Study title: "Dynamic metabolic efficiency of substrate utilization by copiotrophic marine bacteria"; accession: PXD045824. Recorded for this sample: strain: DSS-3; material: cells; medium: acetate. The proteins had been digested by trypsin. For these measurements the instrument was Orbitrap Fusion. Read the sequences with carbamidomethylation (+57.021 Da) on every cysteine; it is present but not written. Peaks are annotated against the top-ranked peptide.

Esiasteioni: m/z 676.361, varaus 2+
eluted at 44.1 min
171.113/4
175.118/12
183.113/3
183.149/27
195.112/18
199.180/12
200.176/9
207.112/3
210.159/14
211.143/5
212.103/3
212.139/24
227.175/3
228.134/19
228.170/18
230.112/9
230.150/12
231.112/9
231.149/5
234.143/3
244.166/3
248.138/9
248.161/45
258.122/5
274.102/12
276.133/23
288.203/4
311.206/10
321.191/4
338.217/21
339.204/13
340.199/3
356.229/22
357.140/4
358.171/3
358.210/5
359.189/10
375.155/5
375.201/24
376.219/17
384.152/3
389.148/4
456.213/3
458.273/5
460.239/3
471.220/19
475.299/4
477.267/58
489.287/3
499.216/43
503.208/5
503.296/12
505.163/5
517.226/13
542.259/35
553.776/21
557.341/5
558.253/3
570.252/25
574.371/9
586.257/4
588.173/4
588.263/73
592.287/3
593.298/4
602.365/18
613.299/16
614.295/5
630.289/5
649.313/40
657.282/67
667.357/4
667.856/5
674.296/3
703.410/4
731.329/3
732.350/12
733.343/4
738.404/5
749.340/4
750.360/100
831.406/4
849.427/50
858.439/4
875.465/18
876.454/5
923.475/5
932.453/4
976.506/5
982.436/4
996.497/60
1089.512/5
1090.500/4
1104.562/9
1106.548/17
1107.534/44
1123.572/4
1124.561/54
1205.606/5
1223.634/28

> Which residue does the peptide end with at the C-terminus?
Lysine [K].

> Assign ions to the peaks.
a2 at 200.176; b2-H2O at 210.159; b2-NH3 at 211.143; internal-TQ-H2O at 212.103; internal-VQ at 228.134; b2 at 228.170; internal-TQ at 230.112; y2-H2O at 230.150; internal-QF-CO at 248.138; y2 at 248.161; internal-TGD at 274.102; internal-QF at 276.133; b3-H2O at 338.217; b3-NH3 at 339.204; b3 at 356.229; y3-H2O at 358.210; y3-NH3 at 359.189; internal-VQF at 375.201; y3 at 376.219; y4-NH3 at 460.239; a4 at 475.299; y4 at 477.267; b4 at 503.296; y10-H2O++ at 553.776; a5 at 574.371; y5 at 592.287; b5 at 602.365; y6 at 649.313; precursor-H2O++ at 667.357; precursor-NH3++ at 667.856; b6 at 703.410; y7-H2O at 732.350; y7-NH3 at 733.343; y7 at 750.360; y8-H2O at 831.406; y8 at 849.427; b8-NH3 at 858.439; b8 at 875.465; b9 at 976.506; y9 at 996.497; b10 at 1104.562; y10-H2O at 1106.548; y10-NH3 at 1107.534; y10 at 1124.561; b11 at 1205.606; y11 at 1223.634

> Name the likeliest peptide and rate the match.
KVQFVTGDTQTK (firm)

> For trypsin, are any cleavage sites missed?
Yes; the enzyme missed 1, after K1.

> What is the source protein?
Branched-chain amino acid ABC transporter, periplasmic substrate-binding protein (SPO1021, Q5LUN2, Ruegeria pomeroyi), residues 101 to 112.

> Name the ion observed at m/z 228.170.
Ion: b2. m/z: 228.170. Corresponds to the first 2 residues (KV), charge 1+.

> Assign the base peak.
m/z 750.360 is identified as y7, representing the last 7 residues (TGDTQTK), charge 1+.